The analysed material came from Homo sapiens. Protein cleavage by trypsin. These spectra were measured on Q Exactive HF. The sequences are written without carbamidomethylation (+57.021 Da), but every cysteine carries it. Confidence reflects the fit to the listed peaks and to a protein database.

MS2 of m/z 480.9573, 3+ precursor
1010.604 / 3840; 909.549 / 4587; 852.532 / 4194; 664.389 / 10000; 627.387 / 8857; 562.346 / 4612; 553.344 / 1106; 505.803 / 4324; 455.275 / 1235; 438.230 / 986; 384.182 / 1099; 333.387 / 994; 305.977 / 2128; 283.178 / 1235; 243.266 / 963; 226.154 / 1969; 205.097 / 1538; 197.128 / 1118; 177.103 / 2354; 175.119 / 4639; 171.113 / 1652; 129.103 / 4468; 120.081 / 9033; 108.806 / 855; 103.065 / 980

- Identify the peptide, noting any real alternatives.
  IGFLTGPKPLIER, 99%

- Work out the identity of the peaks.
  immonium F (120.081); b2 (171.113); y1 (175.119); internal GF-CO (177.103); internal GF (205.097); internal PK (226.154); internal GPK (283.178); y8^2 (455.275); y9^2 (505.803); y10-H2O^2 (553.344); y10^2 (562.346); y5 (627.387); y12^2 (664.389); y7 (852.532); y8 (909.549); y9 (1010.604)

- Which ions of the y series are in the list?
  y1, y5, y7, y8, y9, y10 and y12.

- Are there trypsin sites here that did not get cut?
  No missed sites.

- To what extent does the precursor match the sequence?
  Calculated m/z: 480.9573; error: 0.0 ppm.

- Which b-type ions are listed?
  b2.